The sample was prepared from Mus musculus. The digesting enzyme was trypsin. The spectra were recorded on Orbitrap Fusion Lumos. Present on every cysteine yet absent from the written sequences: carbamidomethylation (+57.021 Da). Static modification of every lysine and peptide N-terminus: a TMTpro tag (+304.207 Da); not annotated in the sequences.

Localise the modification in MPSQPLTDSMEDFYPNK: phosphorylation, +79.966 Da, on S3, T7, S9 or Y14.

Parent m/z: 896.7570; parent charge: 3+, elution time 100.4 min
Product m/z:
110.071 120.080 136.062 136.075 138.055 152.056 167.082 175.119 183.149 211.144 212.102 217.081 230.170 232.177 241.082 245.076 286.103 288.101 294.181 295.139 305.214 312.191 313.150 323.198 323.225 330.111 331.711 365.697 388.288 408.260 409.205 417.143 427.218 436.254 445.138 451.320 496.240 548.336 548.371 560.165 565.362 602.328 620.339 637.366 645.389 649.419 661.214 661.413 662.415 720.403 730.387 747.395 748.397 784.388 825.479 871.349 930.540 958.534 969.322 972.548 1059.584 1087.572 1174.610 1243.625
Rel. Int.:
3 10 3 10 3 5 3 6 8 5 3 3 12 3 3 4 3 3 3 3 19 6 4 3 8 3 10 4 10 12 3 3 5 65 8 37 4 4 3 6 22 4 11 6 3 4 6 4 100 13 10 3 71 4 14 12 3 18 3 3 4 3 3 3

Supporting ion data: b(7) at 1059.584 and b(8) at 1174.610. Fit: S9, not T7. ion(s): y(4) at 825.479, y(5) at 972.548 and y(6) at 1087.572 | fits: S9 | does not fit: Y14. A modification at S9 accounts for b(3) at 620.339, b(4) at 748.397 and b(6) at 958.534, whereas one at S3 does not. The site of modification is S9; the peptide is MPSQPLTDS(+79.97)MEDFYPNK.

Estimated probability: 0.99
Annotated peaks:
y(1)	451.32
y(2)	565.36
y(3)	662.42
y(3)^2	331.71
y(4)	825.48
y(5)	972.55
y(6)	1087.57
b(1)	436.25
b(3)	620.34
b(4)	748.40
b(6)	958.53
b(7)	1059.58
b(8)	1174.61
y(2)-NH3	548.34
y(3)-NH3	645.39
y(3)-NH3^2	323.20
b(3)-H2O	602.33
b(4)-H2O	730.39
b(9)-H3PO4	1243.63
a(1)	408.26
a(4)	720.40
a(6)	930.54
internal-PL-CO	183.15
internal-PL	211.14
internal-PN	212.10
internal-TD	217.08
internal-ED	245.08
internal-PLT-H2O	294.18
internal-PSQ-H2O	295.14
internal-PLT	312.19
internal-PSQ	313.15
internal-PLTD	427.22
Imm-F	120.08
Imm-Y	136.08
whole tag	305.21